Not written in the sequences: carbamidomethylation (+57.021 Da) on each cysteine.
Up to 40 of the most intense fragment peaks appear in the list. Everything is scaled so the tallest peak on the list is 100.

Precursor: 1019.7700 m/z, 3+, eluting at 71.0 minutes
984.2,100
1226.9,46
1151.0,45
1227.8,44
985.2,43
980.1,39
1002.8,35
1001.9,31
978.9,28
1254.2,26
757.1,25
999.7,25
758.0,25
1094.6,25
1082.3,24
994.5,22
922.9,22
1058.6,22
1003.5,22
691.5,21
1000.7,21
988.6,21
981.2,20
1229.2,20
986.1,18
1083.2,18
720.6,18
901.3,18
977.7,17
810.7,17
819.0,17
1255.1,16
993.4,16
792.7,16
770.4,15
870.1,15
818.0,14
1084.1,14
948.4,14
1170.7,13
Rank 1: VDWDKWADEDEETGPADLDLGGM[Oxidation]DFSK
Certainty: probable, 90%
Monoisotopic mass: 3056.2869 Da
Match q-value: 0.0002
Neutral mass: 3056.288 Da
Order not fixed by the main ion series: V1-A7, D8-E12, T13-G14, P15-A16, L18-D19, G21-K27
Marked peaks: y13^2+ = 691.5, y15^2+ = 770.4, b7 = 901.3, b16^2+ = 922.9, b17^2+ = 980.1, b19^2+ = 1094.6, b20^2+ = 1151.0, b21-H2O^2+ = 1170.7

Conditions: Untargeted LC-MS runs of samples labelled Opuntia (prickly pear cactus), in two groups coded E and EndoR that were acquired on different occasions. Digestion protease: trypsin. Which fragmentation method? CID. Expect fragment mass errors of up to 0.5 m/z.